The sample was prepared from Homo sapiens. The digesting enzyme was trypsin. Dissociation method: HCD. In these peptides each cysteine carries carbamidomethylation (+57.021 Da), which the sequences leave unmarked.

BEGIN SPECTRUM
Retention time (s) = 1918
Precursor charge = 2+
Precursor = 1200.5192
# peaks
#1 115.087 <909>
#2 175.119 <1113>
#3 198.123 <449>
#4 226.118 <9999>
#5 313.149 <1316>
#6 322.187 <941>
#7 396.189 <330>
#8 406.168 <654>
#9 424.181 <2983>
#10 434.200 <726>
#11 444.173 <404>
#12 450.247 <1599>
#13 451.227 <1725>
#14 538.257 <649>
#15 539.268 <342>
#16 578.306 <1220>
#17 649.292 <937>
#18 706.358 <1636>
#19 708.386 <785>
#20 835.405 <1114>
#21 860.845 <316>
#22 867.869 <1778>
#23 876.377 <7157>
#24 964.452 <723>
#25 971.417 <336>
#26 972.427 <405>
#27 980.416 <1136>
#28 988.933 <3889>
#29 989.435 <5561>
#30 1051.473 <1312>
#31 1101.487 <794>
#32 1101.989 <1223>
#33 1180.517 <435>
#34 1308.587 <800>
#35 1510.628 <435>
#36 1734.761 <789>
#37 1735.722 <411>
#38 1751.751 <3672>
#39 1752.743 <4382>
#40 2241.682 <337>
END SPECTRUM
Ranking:
- [-17.0265]-QSPQPQPGSSDQESEEQQQFR: confident
Molecular formula: C98H146N30O41
Share of listed intensity explained: 91%
Backbone bonds with an ion: 14 of 20
Source protein: Calpain-3 (CAPN3, P20807)
Location: 635-655
Observed mass: 2399.024 Da
Stretches of unproven order: Q1-S2, P3-Q4, P5-Q6, P7-S9, S10-D11
What each peak is:
175.119 y1
198.123 internal-PQ-CO
226.118 internal-PQ
313.149 internal-SPQ
322.187 y2
396.189 a4
406.168 b4-H2O
424.181 b4
444.173 internal-PGSSD
450.247 y3
451.227 internal-PQPQ
578.306 y4
649.292 b6
706.358 y5
835.405 y6
867.869 y15-NH3 2+
876.377 y15 2+
964.452 y7
980.416 y17-NH3 2+
988.933 y17 2+
989.435 y17 2+ M+1
1051.473 y8
1101.487 y19 2+
1101.989 y19 2+ M+1
1180.517 y9
1308.587 y10
1510.628 y12
1751.751 y15
1752.743 y15 M+1